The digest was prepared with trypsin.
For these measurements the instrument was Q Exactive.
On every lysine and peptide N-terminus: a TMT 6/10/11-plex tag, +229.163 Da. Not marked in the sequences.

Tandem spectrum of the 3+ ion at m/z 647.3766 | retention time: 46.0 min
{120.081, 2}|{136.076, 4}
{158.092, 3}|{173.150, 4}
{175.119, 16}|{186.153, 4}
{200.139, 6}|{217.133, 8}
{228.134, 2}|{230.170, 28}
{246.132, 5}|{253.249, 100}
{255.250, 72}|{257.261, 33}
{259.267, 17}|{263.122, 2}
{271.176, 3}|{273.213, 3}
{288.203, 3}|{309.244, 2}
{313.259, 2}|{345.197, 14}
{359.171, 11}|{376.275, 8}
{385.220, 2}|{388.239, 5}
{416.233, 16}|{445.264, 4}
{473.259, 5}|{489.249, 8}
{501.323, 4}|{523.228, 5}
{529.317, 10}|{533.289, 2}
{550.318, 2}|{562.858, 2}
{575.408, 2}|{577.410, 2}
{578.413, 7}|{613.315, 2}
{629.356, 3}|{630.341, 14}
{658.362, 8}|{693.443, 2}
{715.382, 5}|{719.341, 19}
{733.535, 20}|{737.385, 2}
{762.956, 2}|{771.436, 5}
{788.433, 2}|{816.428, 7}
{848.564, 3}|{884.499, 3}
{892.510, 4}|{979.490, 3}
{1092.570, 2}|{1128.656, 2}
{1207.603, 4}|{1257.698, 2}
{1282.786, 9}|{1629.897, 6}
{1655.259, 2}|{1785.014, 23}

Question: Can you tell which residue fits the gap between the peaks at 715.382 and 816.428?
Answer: Between the peaks lies a gap of 101.046, matching threonine (T), for which the residue mass is 101.048.

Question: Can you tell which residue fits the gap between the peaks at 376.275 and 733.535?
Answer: A residue mass of 357.258, that of lysine (K) with a TMT 6/10/11-plex tag, matches the observed gap of 357.260.

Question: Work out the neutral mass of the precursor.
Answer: The m/z less the proton mass (1.00728), all multiplied by 3, is 1939.108 Da.

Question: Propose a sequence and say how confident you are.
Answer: DAIEGTYIDKK
Posterior probability: 90%

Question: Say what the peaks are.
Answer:
ion	m/z
tag ion	230.170
y2	733.535
b2	416.233
b1	345.197
b3	529.317
y7	1282.786
b4	658.362
y1	376.275
b6	816.428
a2	388.239
b5	715.382
b9	1207.603
imm Y	136.076
a3	501.323
y3	848.564
b7	979.490
y9++	762.956
b8	1092.570
y5++	562.858
a6	788.433